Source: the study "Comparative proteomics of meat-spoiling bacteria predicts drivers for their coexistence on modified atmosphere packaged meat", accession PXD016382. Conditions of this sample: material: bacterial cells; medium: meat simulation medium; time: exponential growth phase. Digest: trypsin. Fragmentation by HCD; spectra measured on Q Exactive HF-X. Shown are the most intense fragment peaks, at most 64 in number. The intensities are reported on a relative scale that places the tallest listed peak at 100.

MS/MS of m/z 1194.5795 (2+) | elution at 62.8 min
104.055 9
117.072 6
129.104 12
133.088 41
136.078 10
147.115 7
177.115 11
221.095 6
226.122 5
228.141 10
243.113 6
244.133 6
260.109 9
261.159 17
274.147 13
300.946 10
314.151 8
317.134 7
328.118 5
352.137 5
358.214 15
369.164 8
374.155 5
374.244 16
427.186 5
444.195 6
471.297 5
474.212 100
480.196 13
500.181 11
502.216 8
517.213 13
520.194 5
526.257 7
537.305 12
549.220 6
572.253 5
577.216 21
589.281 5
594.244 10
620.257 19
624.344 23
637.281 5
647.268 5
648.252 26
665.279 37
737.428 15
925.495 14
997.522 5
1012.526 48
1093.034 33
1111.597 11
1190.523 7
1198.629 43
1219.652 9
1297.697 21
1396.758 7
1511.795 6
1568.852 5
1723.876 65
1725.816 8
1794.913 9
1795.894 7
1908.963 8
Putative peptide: YGMQNAPDDVVSVSGMLSYLNK
Match confidence: 99%
Modifications: none | Theoretical neutral mass: 2387.1137 Da | Precursor error: +12.9 ppm | Backbone bonds with an ion: 18 of 21 | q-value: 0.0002
Peak assignments:
- y1, 147.115
- y2, 261.159
- y3, 374.244
- y4, 537.305
- y5, 624.344
- y6, 737.428
- y8, 925.495
- y9, 1012.526
- y10, 1111.597
- y11, 1198.629
- y12, 1297.697
- y13, 1396.758
- y14, 1511.795
- y16, 1723.876
- y17, 1794.913
- y18, 1908.963
- b2, 221.095
- b3, 352.137
- b4, 480.196
- b5, 594.244
- b6, 665.279
- b11, 1190.523
- y1-H2O, 129.104
- y2-NH3, 244.133
- b5-NH3, 577.216
- b6-H2O, 647.268
- b6-NH3, 648.252
- a6, 637.281
- internal QN, 243.113
- internal MQ, 260.109
- internal QNA, 314.151
- internal GMQ, 317.134
- internal PDD, 328.118
- internal MQN, 374.155
- internal PDDV, 427.186
- internal PDDVV, 526.257
- imm M, 104.055
- imm Y, 136.078